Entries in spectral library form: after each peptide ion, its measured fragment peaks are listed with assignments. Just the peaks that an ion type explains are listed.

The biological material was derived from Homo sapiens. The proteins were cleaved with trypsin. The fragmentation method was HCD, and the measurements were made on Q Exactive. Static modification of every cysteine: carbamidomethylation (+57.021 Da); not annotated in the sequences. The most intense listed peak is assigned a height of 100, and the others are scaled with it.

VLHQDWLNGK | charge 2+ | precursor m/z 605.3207
84.045=16.9 Q-NH3 immonium
84.081=31.2 K-NH3 immonium
86.096=80.8 L/I immonium
101.071=14.8 Q immonium
110.071=100.0 H immonium
129.102=51.7 y1-H2O
130.086=19.3 y1-NH3
147.112=22.2 y1
159.091=18.3 W immonium
185.164=44.8 a2
204.133=58.7 y2
213.159=17.5 b2
318.176=14.8 y3
350.216=20.3 b3
430.172=15.9 QDW internal
499.242=34.0 y8++
499.740=40.1 y8++ 13C
843.394=16.5 y7-NH3
860.416=14.3 y7
ID confidence: 99%